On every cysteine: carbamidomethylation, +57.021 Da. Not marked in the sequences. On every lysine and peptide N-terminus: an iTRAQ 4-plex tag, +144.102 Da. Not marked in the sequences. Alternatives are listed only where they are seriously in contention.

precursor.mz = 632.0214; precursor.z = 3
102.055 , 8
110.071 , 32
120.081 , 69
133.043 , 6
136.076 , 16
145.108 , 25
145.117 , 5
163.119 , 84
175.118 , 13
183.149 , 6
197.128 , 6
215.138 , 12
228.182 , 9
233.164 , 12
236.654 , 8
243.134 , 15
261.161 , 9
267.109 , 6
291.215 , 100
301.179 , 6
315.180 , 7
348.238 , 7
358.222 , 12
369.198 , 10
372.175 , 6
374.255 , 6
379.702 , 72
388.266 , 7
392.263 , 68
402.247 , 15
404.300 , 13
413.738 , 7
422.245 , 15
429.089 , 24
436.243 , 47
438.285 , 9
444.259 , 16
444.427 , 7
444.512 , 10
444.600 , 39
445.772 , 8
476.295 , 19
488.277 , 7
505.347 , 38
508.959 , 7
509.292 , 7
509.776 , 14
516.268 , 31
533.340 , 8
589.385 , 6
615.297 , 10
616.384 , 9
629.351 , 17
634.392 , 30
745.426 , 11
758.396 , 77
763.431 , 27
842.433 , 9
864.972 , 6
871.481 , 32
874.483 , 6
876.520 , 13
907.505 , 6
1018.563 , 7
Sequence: SHFIEIFLEELTK
Estimated confidence: 99%
Formula: C84[13C]6H140N18[15N]2O24
Share of listed intensity explained: 65%
Backbone bonds with an ion: 11 of 12
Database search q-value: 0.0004
Protein: Ribosomal RNA processing protein 1 homolog A (RRP1, P56182)
Protein positions: 167-179
Species: Homo sapiens
Measured neutral mass: 1893.042 Da
Stretches of unproven order: S1-H2
Labelled peaks:
102.055: E immonium
110.071: H immonium
120.081: F immonium
145.108: tag ion
197.128: internal LT-18
215.138: internal LT
233.164: internal FI-28
243.134: internal IE
261.161: internal FI
291.215: y1
315.180: b4^2
369.198: b2
372.175: internal LEE
374.255: y2-18
379.702: b5^2
392.263: y2
436.243: b6^2
488.277: a3
505.347: y3
509.292: y11^3
509.776: b7^2
516.268: b3
616.384: y4-18
629.351: b4
634.392: y4
745.426: y5-18
758.396: b5
763.431: y5
871.481: b6
876.520: y6

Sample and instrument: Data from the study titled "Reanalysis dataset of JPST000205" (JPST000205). The biological material was derived from Homo sapiens. Sample conditions: strain: HCT116; material: cells; health: colorectal cancer; itraq mix: metastatic clone (116, 117) vs non-metastatic parent clone (114, 115). Proteins were subjected to digestion with trypsin. The measurements were made on LTQ Orbitrap Velos.